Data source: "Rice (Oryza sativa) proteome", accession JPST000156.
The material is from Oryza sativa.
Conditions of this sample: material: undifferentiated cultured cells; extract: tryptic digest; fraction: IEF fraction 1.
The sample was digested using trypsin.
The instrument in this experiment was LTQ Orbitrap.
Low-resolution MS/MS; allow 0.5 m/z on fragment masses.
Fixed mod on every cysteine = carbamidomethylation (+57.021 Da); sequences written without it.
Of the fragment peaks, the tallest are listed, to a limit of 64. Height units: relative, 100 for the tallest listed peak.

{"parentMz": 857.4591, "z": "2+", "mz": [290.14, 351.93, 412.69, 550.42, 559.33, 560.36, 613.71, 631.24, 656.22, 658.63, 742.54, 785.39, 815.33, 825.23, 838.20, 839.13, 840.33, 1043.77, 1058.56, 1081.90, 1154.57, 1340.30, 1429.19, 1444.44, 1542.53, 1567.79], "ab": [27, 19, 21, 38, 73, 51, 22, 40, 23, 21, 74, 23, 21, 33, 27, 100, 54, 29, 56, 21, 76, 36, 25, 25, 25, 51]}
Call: GVILCIENALADAGVAK
Confidence: 99%
Mods: only the fixed ones | Theoretical neutral mass: 1712.9131 Da | Precursor error: -5.5 ppm | Explained intensity: 31% | Observed mass: 1712.904 Da
Peak labels: 631.24 [y7] | 815.33 [y9] | 1058.56 [y11] | 1444.44 [y14] | 656.22 [b6] | 785.39 [b7] | 1154.57 [b11] | 1567.79 [b16]